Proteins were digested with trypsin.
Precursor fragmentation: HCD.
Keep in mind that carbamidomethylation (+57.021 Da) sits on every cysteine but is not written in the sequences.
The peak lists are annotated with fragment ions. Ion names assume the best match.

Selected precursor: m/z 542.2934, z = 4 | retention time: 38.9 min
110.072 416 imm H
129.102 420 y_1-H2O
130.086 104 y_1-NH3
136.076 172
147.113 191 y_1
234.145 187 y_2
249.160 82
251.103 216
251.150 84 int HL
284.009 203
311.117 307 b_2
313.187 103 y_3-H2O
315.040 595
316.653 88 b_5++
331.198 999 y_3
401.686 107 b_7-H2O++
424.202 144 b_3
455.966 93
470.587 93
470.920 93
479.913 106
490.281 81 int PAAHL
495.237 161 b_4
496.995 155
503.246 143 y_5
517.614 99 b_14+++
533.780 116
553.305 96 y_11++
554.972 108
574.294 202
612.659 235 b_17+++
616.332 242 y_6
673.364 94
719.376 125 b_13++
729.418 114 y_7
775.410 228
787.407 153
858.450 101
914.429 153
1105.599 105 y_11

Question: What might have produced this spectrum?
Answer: (ac)-MHLAHSTLKPAAHLIGDPSK, probability 99%

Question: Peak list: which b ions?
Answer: b2, b3, b4, b5, b13, b14 and b17.

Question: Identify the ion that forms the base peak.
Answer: The signal at m/z 331.198 corresponds to y_3, namely the last 3 residues (PSK), charge 1+.

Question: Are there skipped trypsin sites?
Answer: Zero missed sites.

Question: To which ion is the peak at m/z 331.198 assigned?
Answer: m/z 331.198 represents y_3, namely the last 3 residues (PSK), charge 1+.